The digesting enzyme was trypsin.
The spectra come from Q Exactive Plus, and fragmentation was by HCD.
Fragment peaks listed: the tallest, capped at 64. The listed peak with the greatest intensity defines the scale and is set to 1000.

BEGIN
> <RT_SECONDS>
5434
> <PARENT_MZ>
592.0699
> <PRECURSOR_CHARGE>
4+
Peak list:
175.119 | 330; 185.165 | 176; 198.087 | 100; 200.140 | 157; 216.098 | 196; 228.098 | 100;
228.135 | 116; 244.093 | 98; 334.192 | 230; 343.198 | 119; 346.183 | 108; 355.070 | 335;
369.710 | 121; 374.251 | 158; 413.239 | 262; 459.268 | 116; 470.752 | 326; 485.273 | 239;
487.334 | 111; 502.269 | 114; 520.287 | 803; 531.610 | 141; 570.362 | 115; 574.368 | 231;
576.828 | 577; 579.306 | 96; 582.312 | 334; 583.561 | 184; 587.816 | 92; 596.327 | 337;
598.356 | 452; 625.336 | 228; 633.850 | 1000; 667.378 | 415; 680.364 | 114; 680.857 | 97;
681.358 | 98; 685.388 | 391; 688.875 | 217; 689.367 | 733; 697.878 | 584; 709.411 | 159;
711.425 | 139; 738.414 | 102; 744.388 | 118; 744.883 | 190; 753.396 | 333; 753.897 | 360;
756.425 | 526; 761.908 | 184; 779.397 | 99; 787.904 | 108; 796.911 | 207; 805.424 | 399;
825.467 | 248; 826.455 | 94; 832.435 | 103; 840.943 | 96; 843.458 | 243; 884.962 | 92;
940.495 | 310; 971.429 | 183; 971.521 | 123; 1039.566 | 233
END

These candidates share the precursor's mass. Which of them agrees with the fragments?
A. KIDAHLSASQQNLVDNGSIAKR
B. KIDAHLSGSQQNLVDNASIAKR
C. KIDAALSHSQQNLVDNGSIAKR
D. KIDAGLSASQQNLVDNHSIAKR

KIDAGLSASQQNLVDNHSIAKR, candidate D.

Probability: 99%
Peak annotations: y1 = 175.119; y3 = 374.251; y4 = 487.334; y5 = 574.368; y6 = 711.425; y7 = 825.467; y7(2+) = 413.239; y8 = 940.495; y8(2+) = 470.752; y9 = 1039.566; y9(2+) = 520.287; y10(2+) = 576.828; y11(2+) = 633.850; y12(2+) = 697.878; y13(2+) = 761.908; y14(2+) = 805.424; y15(2+) = 840.943; b5 = 485.273; b6 = 598.356; b7 = 685.388; b7(2+) = 343.198; b8 = 756.425; b9 = 843.458; b10 = 971.521; y11-NH3(2+) = 625.336; y12-H2O(2+) = 688.875; y12-NH3(2+) = 689.367; y13-NH3(2+) = 753.396; y14-NH3(2+) = 796.911; y15-NH3(2+) = 832.435; b7-H2O = 667.378; b7-H2O(2+) = 334.192; b8-H2O = 738.414; b8-H2O(2+) = 369.710; a6 = 570.362; precursor-NH3(4+) = 587.816; internal SQ-H2O = 198.087; internal AK = 200.140; internal SQ = 216.098; internal NL = 228.135; internal DAG = 244.093; y13-NH3(2+) 13C = 753.897